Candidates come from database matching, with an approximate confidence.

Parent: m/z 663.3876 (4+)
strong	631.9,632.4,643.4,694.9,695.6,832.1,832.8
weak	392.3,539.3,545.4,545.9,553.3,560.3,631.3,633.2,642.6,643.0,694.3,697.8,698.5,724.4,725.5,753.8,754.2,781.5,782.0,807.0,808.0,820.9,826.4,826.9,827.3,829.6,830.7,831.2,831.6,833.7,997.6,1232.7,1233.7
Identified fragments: 392.3 b1; 545.4 b5++; 560.3 b3; 631.9 y9++; 643.4 b13+++; 694.9 b8++; 697.8 y14+++; 724.4 y4; 725.5 y4 iso1; 753.8 y16+++; 781.5 y12++; 829.6 b10++; 997.6 y13++
Peptide: (+304.21)-SPAPK(+304.21)PSDLRPGDVSSK(+304.21) - 90%
Molecular formula: C98[13C]21H199N25[15N]6O35; Calculated monoisotopic mass: 2649.5272 Da; Error: -2.2 ppm; Protein: Caldesmon (CALD1, Q05682); Taxon: Homo sapiens; Order not shown by the fragments: P2-A3, P6-D8, L9-R10, P11-D13, V14-K17

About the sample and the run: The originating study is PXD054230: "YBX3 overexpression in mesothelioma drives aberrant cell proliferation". Source species: Homo sapiens. The digesting enzyme was trypsin. Mass spectrometer Orbitrap Fusion Lumos, fragmentation CID. MS2 resolution: low (0.5 m/z tolerance).